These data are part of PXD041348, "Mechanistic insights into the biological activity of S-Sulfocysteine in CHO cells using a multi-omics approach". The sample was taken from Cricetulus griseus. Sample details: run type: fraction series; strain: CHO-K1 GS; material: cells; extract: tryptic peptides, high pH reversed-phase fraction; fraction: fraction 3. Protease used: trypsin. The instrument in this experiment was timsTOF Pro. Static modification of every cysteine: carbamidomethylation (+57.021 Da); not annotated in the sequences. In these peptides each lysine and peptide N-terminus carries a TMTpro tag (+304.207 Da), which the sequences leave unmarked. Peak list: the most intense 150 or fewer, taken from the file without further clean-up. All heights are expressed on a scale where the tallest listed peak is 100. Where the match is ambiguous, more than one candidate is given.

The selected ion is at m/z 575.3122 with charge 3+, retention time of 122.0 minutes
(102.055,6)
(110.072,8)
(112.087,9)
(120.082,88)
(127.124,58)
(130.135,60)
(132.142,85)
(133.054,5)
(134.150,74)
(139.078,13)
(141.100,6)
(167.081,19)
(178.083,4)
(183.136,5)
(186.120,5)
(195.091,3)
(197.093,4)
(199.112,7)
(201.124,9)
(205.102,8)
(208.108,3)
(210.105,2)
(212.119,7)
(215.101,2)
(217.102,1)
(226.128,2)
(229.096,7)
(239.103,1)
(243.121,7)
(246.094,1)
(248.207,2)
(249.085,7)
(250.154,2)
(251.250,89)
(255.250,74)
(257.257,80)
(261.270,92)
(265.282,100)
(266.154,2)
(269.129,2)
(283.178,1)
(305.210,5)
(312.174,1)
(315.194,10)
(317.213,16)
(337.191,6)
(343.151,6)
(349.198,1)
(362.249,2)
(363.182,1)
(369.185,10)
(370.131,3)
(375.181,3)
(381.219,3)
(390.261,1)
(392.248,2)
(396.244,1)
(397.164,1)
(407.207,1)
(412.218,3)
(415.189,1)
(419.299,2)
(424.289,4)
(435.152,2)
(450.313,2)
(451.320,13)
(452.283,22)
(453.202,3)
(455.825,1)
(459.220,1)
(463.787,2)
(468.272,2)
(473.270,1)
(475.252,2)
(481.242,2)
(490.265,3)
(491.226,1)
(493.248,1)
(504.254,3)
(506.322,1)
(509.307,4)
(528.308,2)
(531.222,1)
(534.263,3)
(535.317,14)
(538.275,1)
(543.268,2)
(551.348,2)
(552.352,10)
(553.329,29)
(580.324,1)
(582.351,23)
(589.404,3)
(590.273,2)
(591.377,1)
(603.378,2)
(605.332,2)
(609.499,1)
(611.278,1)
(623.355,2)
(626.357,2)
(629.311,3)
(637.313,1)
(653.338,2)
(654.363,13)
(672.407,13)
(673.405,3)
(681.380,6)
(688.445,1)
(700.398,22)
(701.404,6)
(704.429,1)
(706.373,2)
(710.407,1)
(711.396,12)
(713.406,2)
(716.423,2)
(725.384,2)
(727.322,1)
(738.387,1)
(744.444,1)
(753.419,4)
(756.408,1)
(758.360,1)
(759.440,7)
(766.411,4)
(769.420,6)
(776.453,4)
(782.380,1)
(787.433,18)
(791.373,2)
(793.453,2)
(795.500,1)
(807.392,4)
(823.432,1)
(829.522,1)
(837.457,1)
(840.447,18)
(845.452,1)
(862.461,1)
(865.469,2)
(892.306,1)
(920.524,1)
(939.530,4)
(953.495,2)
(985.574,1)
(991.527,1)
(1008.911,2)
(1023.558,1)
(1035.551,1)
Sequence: FTFSPEEMK, confident, 99%
Modified residues: only the fixed ones; Calculated mass: 1722.9148 Da; Error: -0.0 ppm; Explained intensity: 42%; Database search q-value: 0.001; Precursor neutral mass: 1722.915 Da; Peptide ends: one end was not made by the enzyme; Residues the ladder does not order: none
Peak labels: 102.055 is Imm-E; 120.082 is Imm-F; 127.124 is reporter; 130.135 is reporter; 132.142 is reporter; 134.150 is reporter; 412.218 is y4-NH3^2; 424.289 is a1; 451.320 is y1; 452.283 is b1; 504.254 is y6-NH3^2; 535.317 is b2-H2O; 553.329 is b2; 582.351 is y2; 672.407 is a3; 673.405 is a3 M+1; 700.398 is b3; 701.404 is b3 M+1; 711.396 is y3; 759.440 is a4; 769.420 is b4-H2O; 787.433 is b4; 840.447 is y4; 862.461 is prec^2